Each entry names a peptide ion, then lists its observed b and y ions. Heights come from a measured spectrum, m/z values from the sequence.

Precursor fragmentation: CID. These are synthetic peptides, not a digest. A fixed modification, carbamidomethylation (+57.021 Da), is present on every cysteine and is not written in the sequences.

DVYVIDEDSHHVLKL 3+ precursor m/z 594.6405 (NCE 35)
187.144 6 y(3)++
215.103 3 b(2)
260.197 1 y(2)
305.208 1 y(5)++
373.281 1 y(3)
378.166 6 b(3)
417.253 1 y(7)++
472.349 1 y(4)
474.767 1 y(8)++
477.234 5 b(4)
539.288 2 y(9)++
587.257 1 b(10)++
590.318 1 b(5)
609.408 1 y(5)
653.344 19 y(11)++
655.786 1 b(11)++
702.878 26 y(12)++
705.320 1 b(12)++
705.345 1 b(6)
746.467 1 y(6)
761.862 1 b(13)++
784.409 100 y(13)++
825.910 3 b(14)++
833.499 1 y(7)
833.944 1 y(14)++
948.526 1 y(8)
949.415 1 b(8)
1036.447 1 b(9)
1077.569 1 y(9)
1173.506 1 b(10)
1192.596 1 y(10)
1305.680 1 y(11)
1310.565 1 b(11)
1522.717 1 b(13)

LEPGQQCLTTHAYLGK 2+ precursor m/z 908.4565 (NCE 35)
317.218 1 y(3)
340.187 1 b(3)
397.208 1 b(4)
480.282 1 y(4)
502.282 1 y(9)++
525.267 1 b(5)
551.319 1 y(5)
582.298 1 y(10)++
633.301 1 b(11)++
646.327 1 y(11)++
653.325 1 b(6)
668.819 1 b(12)++
688.378 1 y(6)
710.356 1 y(12)++
738.867 1 y(13)++
750.351 1 b(13)++
787.393 100 y(14)++
789.425 2 y(7)
806.893 1 b(14)++
813.356 1 b(7)
835.404 1 b(15)++
851.914 1 y(15)++
890.473 7 y(8)
926.440 1 b(8)
1003.557 1 y(9)
1027.488 1 b(9)
1128.535 1 b(10)
1163.588 2 y(10)
1265.594 1 b(11)
1291.646 1 y(11)
1336.631 1 b(12)
1419.705 1 y(12)
1476.726 1 y(13)
1499.695 1 b(13)
1573.779 2 y(14)
1612.779 1 b(14)
1669.800 1 b(15)
1702.822 1 y(15)

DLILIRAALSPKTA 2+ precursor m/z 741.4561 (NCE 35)
229.118 3 b(2)
319.198 4 y(3)
342.202 7 b(3)
344.205 1 y(7)++
398.258 8 b(7)++
416.250 19 y(4)
433.777 1 b(8)++
455.286 4 b(4)
490.319 1 b(9)++
503.282 15 y(5)
514.317 1 y(10)++
533.835 1 b(10)++
568.370 2 b(5)
570.859 4 y(11)++
582.361 2 b(11)++
616.366 4 y(6)
627.401 5 y(12)++
646.408 1 b(12)++
683.943 21 y(13)++
696.932 72 b(13)++
724.472 12 b(6)
758.441 3 y(8)
795.509 4 b(7)
866.546 18 b(8)
914.542 9 y(9)
979.630 68 b(9)
1027.626 8 y(10)
1066.662 100 b(10)
1140.710 7 y(11)
1163.715 1 b(11)
1253.794 1 y(12)
1291.810 11 b(12)
1392.857 1 b(13)

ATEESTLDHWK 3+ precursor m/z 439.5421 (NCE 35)
147.113 1 y(1)
167.100 1 y(2)++
173.092 6 b(2)
235.629 1 y(3)++
293.143 1 y(4)++
302.135 1 b(3)
333.192 2 y(2)
349.685 1 y(5)++
400.208 1 y(6)++
431.177 1 b(4)
443.725 1 y(7)++
470.251 1 y(3)
492.717 1 b(9)++
508.246 11 y(8)++
518.209 1 b(5)
572.767 100 y(9)++
585.278 3 y(4)
585.757 3 b(10)++
619.257 2 b(6)
623.291 19 y(10)++
698.362 1 y(5)
732.341 1 b(7)
799.410 1 y(6)
847.368 1 b(8)
886.442 1 y(7)
984.427 1 b(9)
1015.484 1 y(8)

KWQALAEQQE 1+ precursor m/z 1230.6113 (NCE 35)
404.178 5 y(3)
443.240 15 b(3)
514.277 25 b(4)
533.220 4 y(4)
604.257 9 y(5)
627.361 61 b(5)
698.398 67 b(6)
717.341 13 y(6)
788.378 21 y(7)
827.441 100 b(7)
916.437 16 y(8)
955.500 82 b(8)
1083.558 36 b(9)
1102.516 35 y(9)

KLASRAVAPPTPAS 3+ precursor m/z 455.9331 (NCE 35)
157.115 1 b(3)++
177.087 1 y(2)
242.186 1 b(2)
274.140 22 y(3)
313.223 1 b(3)
314.200 1 b(6)++
363.735 1 b(7)++
375.187 1 y(4)
399.253 2 b(8)++
400.255 1 b(4)
447.780 1 b(9)++
472.240 1 y(5)
496.306 1 b(10)++
546.830 100 b(11)++
556.357 1 b(5)
569.293 1 y(6)
595.356 1 b(12)++
619.349 1 y(13)++
627.394 1 b(6)
630.875 31 b(13)++
640.330 1 y(7)
726.462 1 b(7)
739.398 1 y(8)
797.499 1 b(8)
810.436 1 y(9)
894.552 1 b(9)
966.537 1 y(10)
991.605 1 b(10)